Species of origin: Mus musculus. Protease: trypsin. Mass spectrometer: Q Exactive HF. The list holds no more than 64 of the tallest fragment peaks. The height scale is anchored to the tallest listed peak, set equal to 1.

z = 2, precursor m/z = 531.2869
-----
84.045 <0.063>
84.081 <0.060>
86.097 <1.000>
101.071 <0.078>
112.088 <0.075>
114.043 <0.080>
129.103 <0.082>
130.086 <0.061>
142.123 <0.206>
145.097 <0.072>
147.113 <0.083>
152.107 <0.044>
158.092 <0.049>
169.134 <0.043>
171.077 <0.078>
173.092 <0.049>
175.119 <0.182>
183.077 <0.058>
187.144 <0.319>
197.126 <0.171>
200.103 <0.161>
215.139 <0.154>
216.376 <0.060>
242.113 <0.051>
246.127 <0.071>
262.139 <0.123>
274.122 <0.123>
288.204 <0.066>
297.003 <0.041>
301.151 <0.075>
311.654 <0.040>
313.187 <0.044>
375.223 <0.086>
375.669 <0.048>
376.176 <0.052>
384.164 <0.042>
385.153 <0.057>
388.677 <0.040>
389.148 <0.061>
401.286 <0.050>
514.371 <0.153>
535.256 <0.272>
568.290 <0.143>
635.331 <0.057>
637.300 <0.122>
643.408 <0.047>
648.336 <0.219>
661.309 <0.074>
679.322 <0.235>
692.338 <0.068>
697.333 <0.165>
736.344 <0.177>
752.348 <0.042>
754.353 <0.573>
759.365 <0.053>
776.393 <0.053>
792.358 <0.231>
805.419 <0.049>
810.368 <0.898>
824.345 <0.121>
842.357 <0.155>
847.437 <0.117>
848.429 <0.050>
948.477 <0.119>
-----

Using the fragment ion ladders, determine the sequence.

Precursor m/z 531.2869 at 2+ works out to 1060.559 Da neutral mass.

Start at 19.018 (water plus a proton) and follow the y series from the C-terminus:
y1 147.113: +128.095 = K
y2 262.139: +115.026 = D
y3 375.223: +113.084 = L/I
y4 535.256: +160.033 = C(+57.02)
y5 648.336: +113.080 = L/I
y6 776.393: +128.057 = Q
y7 847.437: +71.044 = A
y8 948.477: +101.040 = T
Mass difference, last y ion to MH+: 113.09 = L/I

Match: ITAQIC(+57.02)IDK, calculated mass 1060.559 Da. Note that the steps do not separate L from I.

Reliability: 99%
Labelled peaks: 84.045 (immonium Q-17), 84.081 (immonium K-17), 86.097 (immonium L/I), 101.071 (immonium Q), 129.103 (y1-18), 130.086 (y1-17), 147.113 (y1), 187.144 (a2), 197.126 (b2-18), 215.139 (b2), 262.139 (y2), 301.151 (internal TAQ), 313.187 (internal AQI), 375.223 (y3), 389.148 (internal C(+57.02)ID), 535.256 (y4), 648.336 (y5), 759.365 (y6-17), 776.393 (y6), 847.437 (y7), 948.477 (y8)